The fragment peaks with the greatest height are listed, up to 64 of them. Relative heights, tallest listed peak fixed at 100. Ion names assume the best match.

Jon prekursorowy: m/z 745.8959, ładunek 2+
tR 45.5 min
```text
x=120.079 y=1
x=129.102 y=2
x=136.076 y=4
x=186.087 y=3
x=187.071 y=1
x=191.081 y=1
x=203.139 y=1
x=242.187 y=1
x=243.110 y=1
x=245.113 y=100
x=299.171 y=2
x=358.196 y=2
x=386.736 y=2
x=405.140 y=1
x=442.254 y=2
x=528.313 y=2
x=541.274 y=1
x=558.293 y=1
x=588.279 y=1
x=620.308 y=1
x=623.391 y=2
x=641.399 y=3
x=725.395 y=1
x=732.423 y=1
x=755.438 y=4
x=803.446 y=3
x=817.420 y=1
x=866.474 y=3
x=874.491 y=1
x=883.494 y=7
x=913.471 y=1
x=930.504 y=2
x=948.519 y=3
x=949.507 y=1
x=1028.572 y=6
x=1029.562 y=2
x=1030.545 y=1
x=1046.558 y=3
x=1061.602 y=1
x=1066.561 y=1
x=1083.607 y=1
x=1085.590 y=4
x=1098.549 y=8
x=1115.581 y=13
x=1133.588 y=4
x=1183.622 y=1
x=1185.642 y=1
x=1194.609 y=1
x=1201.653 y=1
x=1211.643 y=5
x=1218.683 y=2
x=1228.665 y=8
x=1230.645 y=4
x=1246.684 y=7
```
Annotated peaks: 245.113 = y2 | 358.196 = y3 | 186.087 = b2 | 299.171 = b3 | 528.313 = b5 | 641.399 = b6 | 755.438 = b7 | 883.494 = b8 | 442.254 = b8++ | 1046.558 = b9 | 1133.588 = b10 | 1246.684 = b11 | 623.391 = b6-H2O | 866.474 = b8-NH3 | 1115.581 = b10-H2O | 558.293 = b10-H2O++ | 1228.665 = b11-H2O | 1218.683 = a11 | 242.187 = LK internal | 243.110 = NQ internal | 136.076 = immonium Y
Top candidate: ANLKTLNQYSIPE
Certainty: 0.99
Other candidates: nothing close
PTMs: none
Formula: C66H107N17O22
Share of listed intensity explained: 72%
Bonds covered: 9 of 12
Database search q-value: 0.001
Species: Homo sapiens
Neutral mass: 1489.777 Da
Order not fixed by the main ion series: A1-N2, K4-T5, P12-E13

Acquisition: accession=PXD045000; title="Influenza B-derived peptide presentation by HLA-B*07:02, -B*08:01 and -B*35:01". The origin of the sample is Homo sapiens. Conditions of this sample: strain: C1R.B*07:02; material: B-lymphoblastoid cells; genotype: transfected with HLA-B*07:02; treatment: uninfected; extract: HLA class I peptides immunopurified with W6/32 antibody; fraction: pool 7. The peptides under study were measured in the absence of a protease digestion step. Instrument used: Q Exactive.